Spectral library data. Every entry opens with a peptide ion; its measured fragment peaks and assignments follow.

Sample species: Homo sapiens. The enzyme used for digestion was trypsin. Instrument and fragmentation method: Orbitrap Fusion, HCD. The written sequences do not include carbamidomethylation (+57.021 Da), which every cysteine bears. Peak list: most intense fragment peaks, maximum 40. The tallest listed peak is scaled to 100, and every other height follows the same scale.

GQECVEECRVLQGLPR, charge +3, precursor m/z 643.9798
129.066	9	?
141.065	3	?
152.034	6	?
169.061	20	b2-NH3+
175.118	3	y1+
178.231	3	?
186.087	30	b2+
229.092	3	?
232.111	3	?
241.081	4	?
255.145	9	y2-NH3+
255.206	7	?
270.107	3	?
272.069	5	int EC-H2O
272.171	7	y2+
283.201	4	?
290.080	5	int EC
298.104	6	b3-NH3+
315.130	8	b3+
344.119	4	?
401.112	7	?
442.277	9	y4+
549.813	20	y9++
559.253	3	?
570.336	10	y5+
610.291	4	?
614.335	19	y10++
618.969	4	?
619.306	7	?
627.319	11	?
669.852	7	y11-H2O++
678.856	59	y11++
683.419	8	y6+
728.390	47	y12++
782.482	4	y7+
799.898	4	y13-NH3++
808.405	72	y13++
863.921	16	y14-H2O++
872.926	100	y14++
1344.640	4	?
Reliability: 99%